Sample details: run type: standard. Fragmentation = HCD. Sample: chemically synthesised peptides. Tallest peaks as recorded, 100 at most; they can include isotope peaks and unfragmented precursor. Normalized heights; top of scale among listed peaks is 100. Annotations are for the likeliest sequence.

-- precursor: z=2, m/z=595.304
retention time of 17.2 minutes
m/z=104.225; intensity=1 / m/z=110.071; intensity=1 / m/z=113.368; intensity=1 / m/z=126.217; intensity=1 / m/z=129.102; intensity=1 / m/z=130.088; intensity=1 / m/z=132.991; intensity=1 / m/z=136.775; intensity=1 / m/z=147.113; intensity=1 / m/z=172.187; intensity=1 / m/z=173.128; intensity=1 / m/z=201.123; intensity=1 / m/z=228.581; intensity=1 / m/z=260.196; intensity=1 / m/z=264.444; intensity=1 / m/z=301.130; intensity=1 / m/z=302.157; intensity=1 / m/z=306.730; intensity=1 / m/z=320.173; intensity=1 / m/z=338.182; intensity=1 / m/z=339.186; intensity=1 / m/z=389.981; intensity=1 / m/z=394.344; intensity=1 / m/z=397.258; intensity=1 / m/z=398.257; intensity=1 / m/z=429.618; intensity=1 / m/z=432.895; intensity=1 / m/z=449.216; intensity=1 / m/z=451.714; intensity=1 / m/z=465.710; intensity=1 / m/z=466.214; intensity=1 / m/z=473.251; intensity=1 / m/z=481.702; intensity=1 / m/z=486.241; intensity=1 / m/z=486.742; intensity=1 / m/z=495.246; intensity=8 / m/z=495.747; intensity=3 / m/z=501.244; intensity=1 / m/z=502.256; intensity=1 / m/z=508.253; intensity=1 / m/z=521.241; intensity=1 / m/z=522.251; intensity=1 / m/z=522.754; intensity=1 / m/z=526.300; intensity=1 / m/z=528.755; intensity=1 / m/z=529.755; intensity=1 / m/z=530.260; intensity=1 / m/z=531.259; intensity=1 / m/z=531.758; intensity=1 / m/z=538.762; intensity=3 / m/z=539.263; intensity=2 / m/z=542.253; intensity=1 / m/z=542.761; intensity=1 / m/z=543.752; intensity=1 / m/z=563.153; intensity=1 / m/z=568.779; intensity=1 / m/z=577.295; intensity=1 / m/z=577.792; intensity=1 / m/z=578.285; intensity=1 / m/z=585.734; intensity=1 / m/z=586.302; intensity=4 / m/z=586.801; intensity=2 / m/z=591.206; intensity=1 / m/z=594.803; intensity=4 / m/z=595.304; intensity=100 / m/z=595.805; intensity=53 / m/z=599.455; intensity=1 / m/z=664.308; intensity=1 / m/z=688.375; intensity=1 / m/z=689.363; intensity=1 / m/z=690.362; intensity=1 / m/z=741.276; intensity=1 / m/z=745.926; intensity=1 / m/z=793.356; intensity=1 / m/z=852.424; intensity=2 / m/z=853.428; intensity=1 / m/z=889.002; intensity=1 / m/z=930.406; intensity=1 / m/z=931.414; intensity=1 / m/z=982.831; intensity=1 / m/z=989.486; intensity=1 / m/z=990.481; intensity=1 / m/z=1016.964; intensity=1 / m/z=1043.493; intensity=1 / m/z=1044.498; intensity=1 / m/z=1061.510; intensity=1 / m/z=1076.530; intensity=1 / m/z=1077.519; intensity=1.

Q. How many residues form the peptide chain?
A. The peptide is 9 residues long.

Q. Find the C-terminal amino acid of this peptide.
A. Lysine, symbol K.

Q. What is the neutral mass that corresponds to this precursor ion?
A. In daltons, 1188.593, from (m/z − 1.00728) × 2.

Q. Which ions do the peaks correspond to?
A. 147.11 y1, 260.20 y2, 397.26 y3, 526.30 y4, 689.36 y5, 852.42 y6, 989.49 y7, 495.25 y7²⁺, 1076.53 y8, 538.76 y8²⁺, 201.12 b2, 338.18 b3, 501.24 b4, 664.31 b5, 793.36 b6, 930.41 b7, 465.71 b7²⁺, 1043.49 b8, 522.25 b8²⁺, 129.10 y1-H2O, 130.09 y1-NH3, 486.24 y7-H2O²⁺, 529.76 y8-H2O²⁺, 320.17 b3-H2O, 173.13 a2, 473.25 a4, 586.30 precursor-H2O²⁺, 595.30 precursor²⁺, 301.13 internal HY, 110.07 imm. H, 339.19 b3 M+1, 398.26 y3 M+1, 466.21 b7²⁺ M+1, 486.74 y7-H2O²⁺ M+1, 495.75 y7²⁺ M+1, 522.75 b8²⁺ M+1, 530.26 y8-H2O²⁺ M+1, 539.26 y8²⁺ M+1, 586.80 precursor-H2O²⁺ M+1, 595.81 precursor²⁺ M+1, 690.36 y5 M+1, 853.43 y6 M+1, 931.41 b7 M+1, 990.48 y7 M+1, 1044.50 b8 M+1

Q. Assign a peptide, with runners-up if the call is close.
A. ISHYYEHLK
Est. probability: 99%

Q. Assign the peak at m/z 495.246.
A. m/z 495.246, ion y7²⁺, the last 7 residues (HYYEHLK), charge 2+.

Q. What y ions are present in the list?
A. y1, y2, y3, y4, y5, y6, y7 and y8.

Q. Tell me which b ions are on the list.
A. b2, b3, b4, b5, b6, b7 and b8.